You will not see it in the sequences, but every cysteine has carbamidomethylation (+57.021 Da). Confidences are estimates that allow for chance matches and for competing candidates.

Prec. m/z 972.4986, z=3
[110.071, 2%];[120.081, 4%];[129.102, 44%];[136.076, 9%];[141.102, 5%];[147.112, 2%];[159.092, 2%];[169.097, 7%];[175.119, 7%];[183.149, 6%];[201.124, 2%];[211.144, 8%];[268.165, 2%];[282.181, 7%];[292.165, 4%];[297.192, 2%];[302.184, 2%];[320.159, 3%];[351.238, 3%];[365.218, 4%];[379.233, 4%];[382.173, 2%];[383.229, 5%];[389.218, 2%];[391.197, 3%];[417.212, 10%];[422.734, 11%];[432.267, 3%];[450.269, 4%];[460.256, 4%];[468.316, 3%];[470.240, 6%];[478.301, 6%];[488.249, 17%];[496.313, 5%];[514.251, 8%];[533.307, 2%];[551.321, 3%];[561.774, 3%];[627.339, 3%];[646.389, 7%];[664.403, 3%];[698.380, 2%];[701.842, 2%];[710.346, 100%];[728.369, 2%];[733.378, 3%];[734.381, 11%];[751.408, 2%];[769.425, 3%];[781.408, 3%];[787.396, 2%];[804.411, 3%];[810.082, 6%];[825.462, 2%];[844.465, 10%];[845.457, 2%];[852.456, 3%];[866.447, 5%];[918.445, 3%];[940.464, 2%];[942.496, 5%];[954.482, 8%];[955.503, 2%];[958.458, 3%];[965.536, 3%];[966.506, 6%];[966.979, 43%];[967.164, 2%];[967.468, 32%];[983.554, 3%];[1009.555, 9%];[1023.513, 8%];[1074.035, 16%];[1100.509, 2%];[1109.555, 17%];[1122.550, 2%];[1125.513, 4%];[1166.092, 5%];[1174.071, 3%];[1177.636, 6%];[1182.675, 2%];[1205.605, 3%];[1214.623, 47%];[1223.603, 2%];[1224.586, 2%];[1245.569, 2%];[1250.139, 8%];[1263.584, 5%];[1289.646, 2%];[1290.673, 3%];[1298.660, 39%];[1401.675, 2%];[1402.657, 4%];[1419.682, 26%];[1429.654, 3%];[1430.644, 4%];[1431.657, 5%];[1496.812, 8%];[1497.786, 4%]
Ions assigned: y12 2+ 710.346 | y22 2+ 1214.623 | y17 2+ 966.979 | y24 2+ 1298.660 | y12 1419.682 | y20 2+ 1109.555 | b4 488.249 | y19 2+ 1074.035 | y7 2+ 422.734 | y7 844.465 | b3 417.212 | immonium Y 136.076 | b14 1496.812 | PL internal 211.144 | y18 2+ 1023.513 | PSTLD internal 514.251 | y23 2+ 1250.139 | PA internal 169.097 | y1 175.119 | APL internal 282.181 | PL-CO internal 183.149 | b4-H2O 470.240 | p-H2O 3+ 966.506 | PLATL internal 496.313 | y21 2+ 1166.092 | PLAT internal 383.229 | PA-CO internal 141.102 | PAPL internal 379.233 | a4 460.256 | y12-NH3 1402.657 | PAPLA internal 450.269 | a2 292.165 | b2 320.159 | b7 769.425 | y17-NH3 2+ 958.458 | y3 432.267 | b9 983.554 | b9-H2O 965.536 | PAPLAT internal 551.321 | y22-H2O 2+ 1205.605 | y16 2+ 918.445 | y9 2+ 561.774 | b8-H2O 852.456 | y6-NH3 728.369 | y9 1122.550 | a3 389.218 | y24-H2O 2+ 1289.646 | b7-H2O 751.408 | y12-H2O 1401.675 | y12-NH3 2+ 701.842 | KPA internal 297.192 | b6 698.380
Proposed sequence: (+27.99)-YKPAPLATLPSTLDPAEYDVSPETRR (moderate, 80%); or YK(+27.99)PAPLATLPSTLDPAEYDVSPETRR (very low, 5%); or another sequence or form (very low, 15%)
Positional isomers that this scan does not fully resolve.
Protein match: NADH dehydrogenase [ubiquinone] 1 beta subcomplex subunit 4 (Ndufb4, Q9CQC7)
Neutral mass: 2914.474 Da

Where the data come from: Organism: Mus musculus. Conditions of this sample: genotype: wild type; material: heart; extract: integral membrane fraction (carbonate-extracted); time: adult. Protease for the digest: trypsin.